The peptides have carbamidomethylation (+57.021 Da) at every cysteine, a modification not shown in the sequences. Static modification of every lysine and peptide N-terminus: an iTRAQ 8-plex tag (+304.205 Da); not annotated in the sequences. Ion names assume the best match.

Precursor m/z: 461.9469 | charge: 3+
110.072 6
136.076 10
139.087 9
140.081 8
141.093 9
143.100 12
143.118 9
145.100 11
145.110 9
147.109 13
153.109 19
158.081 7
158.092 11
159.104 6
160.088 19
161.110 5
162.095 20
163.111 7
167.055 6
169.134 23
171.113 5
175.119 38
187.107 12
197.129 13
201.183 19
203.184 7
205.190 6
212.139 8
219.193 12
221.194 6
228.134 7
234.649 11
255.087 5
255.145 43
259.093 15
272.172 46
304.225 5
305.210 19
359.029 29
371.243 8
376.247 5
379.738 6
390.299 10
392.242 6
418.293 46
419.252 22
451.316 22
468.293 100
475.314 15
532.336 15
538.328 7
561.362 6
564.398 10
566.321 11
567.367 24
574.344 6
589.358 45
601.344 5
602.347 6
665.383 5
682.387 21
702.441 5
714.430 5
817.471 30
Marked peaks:
143.118  internal-GI-CO
158.092  y_1-NH3
169.134  internal-VP-CO
171.113  internal-GI
175.119  y_1
197.129  internal-VP
228.134  internal-GGI
234.649  y_4++
255.145  y_2-NH3
272.172  y_2
305.210  intact tag
371.243  y_3
390.299  a_1
418.293  b_1
468.293  y_4
475.314  b_2
532.336  b_3
561.362  a_4
567.367  y_5
589.358  b_4
682.387  y_6
702.441  b_5
817.471  b_6
Call: IGGGIDVPVPR
ID confidence: 0.99
Runners-up: -
Molecular formula: C55[13C]7H106N17[15N]O17
Precursor mass error: +0.0 ppm
Backbone bonds with an ion: 10 of 10
From protein: Far upstream element-binding protein 2 (KHSRP, Q92945)
Protein's organism: Homo sapiens
Precursor neutral mass: 1382.819 Da

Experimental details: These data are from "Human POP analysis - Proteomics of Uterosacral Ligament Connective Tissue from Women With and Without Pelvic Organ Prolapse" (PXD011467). The sample was prepared from Homo sapiens. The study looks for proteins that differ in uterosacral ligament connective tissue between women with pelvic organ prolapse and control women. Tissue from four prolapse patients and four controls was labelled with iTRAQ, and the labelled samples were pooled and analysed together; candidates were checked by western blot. Conditions of this sample: material: uterosacral ligament connective tissue. Protease used: trypsin. MS/MS acquired on Q Exactive.